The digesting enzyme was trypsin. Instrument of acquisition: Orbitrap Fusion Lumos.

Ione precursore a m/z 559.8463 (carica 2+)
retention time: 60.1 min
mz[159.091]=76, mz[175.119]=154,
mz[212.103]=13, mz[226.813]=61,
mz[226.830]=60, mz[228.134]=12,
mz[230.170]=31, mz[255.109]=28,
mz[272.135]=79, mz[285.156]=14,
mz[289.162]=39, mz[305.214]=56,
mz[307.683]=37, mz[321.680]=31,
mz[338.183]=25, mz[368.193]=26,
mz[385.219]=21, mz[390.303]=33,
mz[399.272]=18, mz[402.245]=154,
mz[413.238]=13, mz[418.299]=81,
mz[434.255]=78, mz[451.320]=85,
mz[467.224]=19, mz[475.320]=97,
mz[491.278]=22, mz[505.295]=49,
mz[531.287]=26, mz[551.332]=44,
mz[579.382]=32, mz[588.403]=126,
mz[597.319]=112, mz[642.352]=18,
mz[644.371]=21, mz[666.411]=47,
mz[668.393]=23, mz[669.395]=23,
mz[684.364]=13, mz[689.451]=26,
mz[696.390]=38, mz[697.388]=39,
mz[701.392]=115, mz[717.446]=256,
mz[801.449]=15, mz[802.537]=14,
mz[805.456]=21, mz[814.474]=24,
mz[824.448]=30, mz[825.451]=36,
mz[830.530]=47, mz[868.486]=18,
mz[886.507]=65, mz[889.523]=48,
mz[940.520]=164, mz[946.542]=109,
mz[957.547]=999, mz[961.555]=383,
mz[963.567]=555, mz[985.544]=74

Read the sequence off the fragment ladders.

From precursor m/z 559.8463 and charge 2+, the neutral mass comes to 1117.678 Da.

Series: y; read from: C-terminus; start: water plus a proton (19.018):
y1 175.119: +156.101 = R
y2 289.162: +114.043 = N
y3 402.245: +113.083 = L/I
y4 531.287: +129.042 = E
y5 644.371: +113.084 = L/I
y6 701.392: +57.021 = G
From the final y ion to the full peptide (MH+): 417.29 = L/I with the terminal +304.21

b series, reading in from the N-terminus, initial value a proton (1.007):
b1 418.299: +417.292 = L/I with the terminal +304.21
b2 475.320: +57.021 = G
b3 588.403: +113.083 = L/I
b4 717.446: +129.043 = E
b5 830.530: +113.084 = L/I
How far from the last b ion to MH+ minus water? 270.14 = a gap that may be N + R (this step gives no order)

Sequence matched: [TMTpro]-LGIEINR (theoretical mass 1117.678 Da). Caveat: nothing in these steps tells L from I.

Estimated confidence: secure, 99%
Assigned peaks: 175.119 y1; 289.162 y2; 402.245 y3; 531.287 y4; 644.371 y5; 701.392 y6; 418.299 b1; 475.320 b2; 588.403 b3; 717.446 b4; 830.530 b5; 272.135 y2-NH3; 385.219 y3-NH3; 684.364 y6-NH3; 390.303 a1; 689.451 a4; 802.537 a5; 551.332 parent-NH3++; 413.238 int(GIEI); 305.214 intact tag